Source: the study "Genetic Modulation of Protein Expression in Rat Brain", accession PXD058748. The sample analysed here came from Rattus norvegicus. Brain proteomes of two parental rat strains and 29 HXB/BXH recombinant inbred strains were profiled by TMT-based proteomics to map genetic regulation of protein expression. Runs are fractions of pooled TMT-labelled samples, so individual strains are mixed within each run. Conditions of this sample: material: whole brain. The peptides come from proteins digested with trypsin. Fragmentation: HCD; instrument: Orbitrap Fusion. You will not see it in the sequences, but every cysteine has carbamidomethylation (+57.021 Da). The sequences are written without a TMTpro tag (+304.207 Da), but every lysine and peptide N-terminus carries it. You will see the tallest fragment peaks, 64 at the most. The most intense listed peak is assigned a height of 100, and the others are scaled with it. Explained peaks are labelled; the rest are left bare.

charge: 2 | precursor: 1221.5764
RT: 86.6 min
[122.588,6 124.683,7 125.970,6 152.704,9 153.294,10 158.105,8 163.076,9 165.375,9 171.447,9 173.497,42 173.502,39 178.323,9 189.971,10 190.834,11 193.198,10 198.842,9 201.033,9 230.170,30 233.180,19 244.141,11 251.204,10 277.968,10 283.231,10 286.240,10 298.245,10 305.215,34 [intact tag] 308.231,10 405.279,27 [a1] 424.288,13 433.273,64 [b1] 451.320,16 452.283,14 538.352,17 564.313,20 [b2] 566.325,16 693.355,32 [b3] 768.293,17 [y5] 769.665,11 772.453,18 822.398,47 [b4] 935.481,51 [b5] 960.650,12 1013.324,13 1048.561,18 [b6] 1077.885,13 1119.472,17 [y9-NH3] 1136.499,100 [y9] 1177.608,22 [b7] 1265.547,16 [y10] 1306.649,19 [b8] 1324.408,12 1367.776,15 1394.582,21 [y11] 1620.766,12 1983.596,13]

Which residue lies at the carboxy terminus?
R = arginine.

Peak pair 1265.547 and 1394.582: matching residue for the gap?
Measured gap 129.035 versus residue mass 129.043: a match to glutamate (E).

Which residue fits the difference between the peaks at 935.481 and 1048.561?
Observed 113.080, residue mass 113.084, matched to leucine or isoleucine (L/I).

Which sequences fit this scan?
QMEELIEEPGLTCCICR (0.99)

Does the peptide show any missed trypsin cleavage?
Zero missed sites.